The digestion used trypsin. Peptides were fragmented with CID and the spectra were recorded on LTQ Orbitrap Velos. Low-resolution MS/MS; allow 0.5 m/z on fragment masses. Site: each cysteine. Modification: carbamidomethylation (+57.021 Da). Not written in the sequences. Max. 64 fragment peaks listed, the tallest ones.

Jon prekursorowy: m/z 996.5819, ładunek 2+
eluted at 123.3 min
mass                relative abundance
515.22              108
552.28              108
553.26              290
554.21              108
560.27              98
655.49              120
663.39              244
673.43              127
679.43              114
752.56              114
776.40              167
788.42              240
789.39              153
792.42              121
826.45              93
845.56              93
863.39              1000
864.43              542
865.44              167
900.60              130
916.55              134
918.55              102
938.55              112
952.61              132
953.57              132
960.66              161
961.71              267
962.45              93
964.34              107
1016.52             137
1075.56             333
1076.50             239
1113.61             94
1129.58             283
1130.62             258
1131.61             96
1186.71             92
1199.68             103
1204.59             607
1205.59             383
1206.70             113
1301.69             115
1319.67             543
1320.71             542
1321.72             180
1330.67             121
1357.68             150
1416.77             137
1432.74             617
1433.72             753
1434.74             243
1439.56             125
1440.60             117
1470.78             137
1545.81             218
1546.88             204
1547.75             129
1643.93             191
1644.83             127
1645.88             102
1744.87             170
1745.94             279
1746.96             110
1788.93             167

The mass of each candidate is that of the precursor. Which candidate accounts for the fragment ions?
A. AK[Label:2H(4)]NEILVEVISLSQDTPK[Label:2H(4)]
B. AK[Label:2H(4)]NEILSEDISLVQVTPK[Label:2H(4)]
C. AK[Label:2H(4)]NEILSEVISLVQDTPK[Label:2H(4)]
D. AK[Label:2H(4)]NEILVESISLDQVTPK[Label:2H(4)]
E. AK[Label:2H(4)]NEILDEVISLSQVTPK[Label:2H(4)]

Option E. The counts of b and y ions that match are 12 for A, 13 for B, 11 for C, 11 for D and 18 for E.

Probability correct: 99%
Fragment assignments: {"b5": 560.27, "y6": 663.39, "b6": 673.43, "y7": 776.40, "b7": 788.42, "b7 isotope": 789.39, "y8": 863.39, "y8 isotope": 864.43, "b9": 1016.52, "y10": 1075.56, "y10 isotope": 1076.50, "b10": 1129.58, "y11": 1204.59, "y11 isotope": 1205.59, "y12-H2O or a12": 1301.69, "y12": 1319.67, "y12 isotope": 1320.71, "b13": 1416.77, "y13": 1432.74, "y14": 1545.81, "y14 isotope": 1546.88, "b15": 1643.93, "b15 isotope": 1644.83, "b16": 1744.87, "y16": 1788.93}